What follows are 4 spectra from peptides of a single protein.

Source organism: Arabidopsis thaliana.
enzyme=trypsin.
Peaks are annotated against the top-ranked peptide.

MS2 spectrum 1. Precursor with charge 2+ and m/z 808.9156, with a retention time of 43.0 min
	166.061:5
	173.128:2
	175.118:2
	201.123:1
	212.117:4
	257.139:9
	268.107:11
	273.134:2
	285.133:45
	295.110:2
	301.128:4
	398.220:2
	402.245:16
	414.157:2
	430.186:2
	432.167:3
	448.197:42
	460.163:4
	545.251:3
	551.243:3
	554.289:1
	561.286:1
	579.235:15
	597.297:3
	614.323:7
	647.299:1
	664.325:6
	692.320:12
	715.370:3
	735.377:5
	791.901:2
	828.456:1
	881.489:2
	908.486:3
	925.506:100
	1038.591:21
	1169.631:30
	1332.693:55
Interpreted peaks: y1 +R (175.118) | y4 +LGG (402.245) | y6 +PD (614.323) | y7 +T (715.370) | y8 +L (828.456) | y9 +P (925.506) | y10 +L (1038.591) | y11 +M (1169.631) | y12 +Y (1332.693) | y13++ +H (735.377) | b2 +FH (285.133) | b3 +Y (448.197) | b4 +M (579.235) | b5 +L (692.320) | y6-NH3 (597.297) | y9-NH3 (908.486) | b3-H2O (430.186) | a2 (257.139) | a4 (551.243) | a5 (664.325) | HY-CO internal (273.134) | YM internal (295.110) | HY internal (301.128) | HYM internal (432.167) | HYML internal (545.251)
Candidate peptides:
#1 FHYMLPLTPDLGGR (very high)

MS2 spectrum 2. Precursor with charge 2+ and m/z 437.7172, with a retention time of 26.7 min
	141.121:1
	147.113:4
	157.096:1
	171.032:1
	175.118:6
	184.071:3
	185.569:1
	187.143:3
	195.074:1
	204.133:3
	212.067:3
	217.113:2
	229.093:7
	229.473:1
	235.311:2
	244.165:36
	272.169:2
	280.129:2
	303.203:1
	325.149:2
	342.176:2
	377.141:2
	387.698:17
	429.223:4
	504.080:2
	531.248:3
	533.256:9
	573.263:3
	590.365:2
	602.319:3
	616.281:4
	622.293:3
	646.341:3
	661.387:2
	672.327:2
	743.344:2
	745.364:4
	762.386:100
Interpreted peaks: y1 +K (147.113) | y2 +P (244.165) | y5 +SSD (533.256) | y6 +L (646.341) | b2 +NN (229.093) | b3 +L (342.176) | b2-NH3 (212.067) | b3-NH3 (325.149)
Candidate peptides:
#1 NNLSSDPK (high)

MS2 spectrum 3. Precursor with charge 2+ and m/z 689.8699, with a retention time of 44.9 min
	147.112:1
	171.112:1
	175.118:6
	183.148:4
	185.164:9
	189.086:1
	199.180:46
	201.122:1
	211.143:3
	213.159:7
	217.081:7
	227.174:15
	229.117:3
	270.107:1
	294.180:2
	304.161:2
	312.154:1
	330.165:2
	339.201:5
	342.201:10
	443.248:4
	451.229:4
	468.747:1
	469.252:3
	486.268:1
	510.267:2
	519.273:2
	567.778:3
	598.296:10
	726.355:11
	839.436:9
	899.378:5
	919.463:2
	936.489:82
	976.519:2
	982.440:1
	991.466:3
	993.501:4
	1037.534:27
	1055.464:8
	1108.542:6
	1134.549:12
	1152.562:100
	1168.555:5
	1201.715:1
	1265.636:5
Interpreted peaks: y1 +R (175.118) | y2 +E (304.161) | y3 +F (451.229) | y4 +F (598.296) | y5 +Q (726.355) | y6 +L (839.436) | y7 +P (936.489) | y7++ (468.747) | y8 +T (1037.534) | y8++ (519.273) | y9 +D (1152.562) | y10 +I (1265.636) | b2 +LI (227.174) | b3 +D (342.201) | b4 +T (443.248) | y7-NH3 (919.463) | y8-H2O++ (510.267) | y9-H2O (1134.549) | y9-H2O++ (567.778) | a2 (199.180) | PL-CO internal (183.148) | DT-CO internal (189.086) | ID-CO internal (201.122) | PL internal (211.143) | DT internal (217.081) | ID internal (229.117) | IDT-H2O internal (312.154) | IDT internal (330.165) | PLQ internal (339.201) | PLQF internal (486.268)
Candidate peptides:
#1 LIDTPLQFFER (very high)

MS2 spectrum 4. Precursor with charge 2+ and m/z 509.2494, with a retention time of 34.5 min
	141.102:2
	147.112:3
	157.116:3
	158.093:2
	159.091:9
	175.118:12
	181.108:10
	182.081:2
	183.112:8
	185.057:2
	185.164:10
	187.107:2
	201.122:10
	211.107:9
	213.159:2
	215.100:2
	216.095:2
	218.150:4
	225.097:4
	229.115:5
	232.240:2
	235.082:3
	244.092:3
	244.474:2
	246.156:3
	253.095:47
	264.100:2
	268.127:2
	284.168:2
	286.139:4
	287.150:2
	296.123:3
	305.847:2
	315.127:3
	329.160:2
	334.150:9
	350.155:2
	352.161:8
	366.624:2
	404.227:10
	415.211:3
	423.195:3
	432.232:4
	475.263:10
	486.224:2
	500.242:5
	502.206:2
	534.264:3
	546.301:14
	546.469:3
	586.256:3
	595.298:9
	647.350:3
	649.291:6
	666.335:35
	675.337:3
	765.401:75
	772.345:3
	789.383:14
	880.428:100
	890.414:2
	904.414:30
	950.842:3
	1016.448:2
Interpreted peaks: y1 +R (175.118) | y2 +A (246.156) | y3 +W (432.232) | y4 +Y (595.298) | y5 +A (666.335) | y6 +V (765.401) | y7 +D (880.428) | b2 +HD (253.095) | b3 +V (352.161) | b4 +A (423.195) | b5 +Y (586.256) | b6 +W (772.345) | y1-NH3 (158.093) | y3-NH3 (415.211) | b2-H2O (235.082) | b3-H2O (334.150) | a2 (225.097) | parent-H2O++ (500.242) | DV-CO internal (187.107) | DV internal (215.100) | DVA internal (286.139) | immonium W (159.091)
Candidate peptides:
#1 HDVAYWAR (very high)

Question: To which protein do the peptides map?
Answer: Alpha,alpha-trehalose-phosphate synthase [UDP-forming] 5 (TPS5, O23617).

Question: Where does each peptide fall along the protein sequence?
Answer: FHYMLPLTPDLGGR (158-171), LIDTPLQFFER (414-424), HDVAYWAR (531-538), NNLSSDPK (621-628).

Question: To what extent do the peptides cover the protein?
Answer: Coverage: 41 of 862 residues, 5%.